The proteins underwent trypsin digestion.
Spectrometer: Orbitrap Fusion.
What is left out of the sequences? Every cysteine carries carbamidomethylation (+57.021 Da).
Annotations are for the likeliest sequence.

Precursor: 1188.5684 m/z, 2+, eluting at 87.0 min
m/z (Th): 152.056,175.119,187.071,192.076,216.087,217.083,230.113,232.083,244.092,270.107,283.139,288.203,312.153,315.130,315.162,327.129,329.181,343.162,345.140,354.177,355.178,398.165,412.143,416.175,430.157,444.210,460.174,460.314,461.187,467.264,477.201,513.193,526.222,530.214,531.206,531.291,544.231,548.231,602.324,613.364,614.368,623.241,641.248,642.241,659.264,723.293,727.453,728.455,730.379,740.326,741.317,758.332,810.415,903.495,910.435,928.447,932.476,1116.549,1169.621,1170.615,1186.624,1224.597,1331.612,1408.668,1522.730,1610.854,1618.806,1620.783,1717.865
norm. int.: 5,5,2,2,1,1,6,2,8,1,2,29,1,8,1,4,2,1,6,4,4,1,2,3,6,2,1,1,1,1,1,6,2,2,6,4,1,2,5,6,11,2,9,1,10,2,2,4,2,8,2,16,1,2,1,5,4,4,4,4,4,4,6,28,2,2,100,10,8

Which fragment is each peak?
y1 175.119; y2 288.203; y5 531.291; y6 602.324; y8 730.379; y10 932.476; y12 1224.597; y14 1408.668; y16 1618.806; y17 1717.865; b2 187.071; b3 244.092; b4 315.130; b5 430.157; b6 531.206; b7 659.264; b8 758.332; b5-H2O 412.143; b6-H2O 513.193; b7-H2O 641.248; b7-NH3 642.241; b8-H2O 740.326; int. DT 217.083; int. TQ 230.113; int. DTQ-H2O 327.129; int. TQV 329.181; int. DTQ 345.140; int. ADTQ 416.175; int. DTQV 444.210; int. PSYE 477.201

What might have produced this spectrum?
DAGADTQVPLPSYETTGAAGADIR
Certainty: 0.99

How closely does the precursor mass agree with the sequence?
A theoretical m/z of 1188.5693 puts the error at -0.8 ppm.

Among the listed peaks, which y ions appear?
y1, y2, y5, y6, y8, y10, y12, y14, y16 and y17.

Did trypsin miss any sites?
Zero.